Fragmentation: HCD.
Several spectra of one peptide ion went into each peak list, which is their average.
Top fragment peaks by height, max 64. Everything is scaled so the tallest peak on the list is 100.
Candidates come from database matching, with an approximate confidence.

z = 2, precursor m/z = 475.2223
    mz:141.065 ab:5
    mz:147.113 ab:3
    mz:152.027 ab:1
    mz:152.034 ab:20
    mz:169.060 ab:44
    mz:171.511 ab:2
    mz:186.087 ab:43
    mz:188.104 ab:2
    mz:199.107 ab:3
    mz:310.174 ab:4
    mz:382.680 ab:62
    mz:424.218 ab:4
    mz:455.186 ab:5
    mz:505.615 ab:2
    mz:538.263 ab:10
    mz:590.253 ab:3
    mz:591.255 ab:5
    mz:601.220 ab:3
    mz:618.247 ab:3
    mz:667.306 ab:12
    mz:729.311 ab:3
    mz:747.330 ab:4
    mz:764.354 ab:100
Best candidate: GQPENNYK, probability 0.99
Modifications: none; Elemental formula: C40H60N12O15; Explained intensity: 86%; Backbone bonds with an ion: 6 of 7; Residues whose order the peaks leave open: G1-Q2
Marked peaks:
147.113 y1
169.060 b2-NH3
186.087 b2
310.174 y2
382.680 y6++
424.218 y3
455.186 internal PENN
538.263 y4
618.247 internal PENNY
667.306 y5
747.330 y6-NH3
764.354 y6